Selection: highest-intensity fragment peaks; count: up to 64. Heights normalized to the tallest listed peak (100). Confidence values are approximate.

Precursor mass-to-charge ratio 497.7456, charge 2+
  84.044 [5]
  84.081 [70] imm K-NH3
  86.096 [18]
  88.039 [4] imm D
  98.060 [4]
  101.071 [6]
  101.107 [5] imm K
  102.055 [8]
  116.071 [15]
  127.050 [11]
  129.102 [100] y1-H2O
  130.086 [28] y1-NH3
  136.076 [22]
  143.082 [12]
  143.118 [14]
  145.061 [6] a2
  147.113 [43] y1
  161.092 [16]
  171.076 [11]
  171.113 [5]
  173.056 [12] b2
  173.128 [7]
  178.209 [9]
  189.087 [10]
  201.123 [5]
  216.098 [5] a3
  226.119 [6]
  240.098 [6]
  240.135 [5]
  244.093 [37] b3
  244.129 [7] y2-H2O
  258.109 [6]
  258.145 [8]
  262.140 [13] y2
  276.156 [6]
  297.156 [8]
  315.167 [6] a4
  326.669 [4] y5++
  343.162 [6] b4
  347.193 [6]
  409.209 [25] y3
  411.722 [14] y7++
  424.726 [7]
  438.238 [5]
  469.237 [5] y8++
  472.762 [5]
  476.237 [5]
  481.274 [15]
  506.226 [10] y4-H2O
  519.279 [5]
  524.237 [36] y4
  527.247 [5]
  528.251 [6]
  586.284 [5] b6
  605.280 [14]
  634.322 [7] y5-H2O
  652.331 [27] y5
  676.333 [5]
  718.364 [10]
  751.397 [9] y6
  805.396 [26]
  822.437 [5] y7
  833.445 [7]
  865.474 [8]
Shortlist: {"GDAVKN(deam)FDK": "99%"}
Mods: deamidation on N6; Formula: C43H67N11O16; Theoretical neutral mass: 993.4767 Da; Error: -0.1 ppm; Explained intensity: 58%

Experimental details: Sample origin: Borreliella burgdorferi. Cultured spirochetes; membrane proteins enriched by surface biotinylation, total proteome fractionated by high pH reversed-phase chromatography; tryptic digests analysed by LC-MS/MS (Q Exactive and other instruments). Experimental condition: run type: fraction series; strain: B31-5A4; extract: total proteome, high pH reversed-phase fractionation; fraction: fraction 4.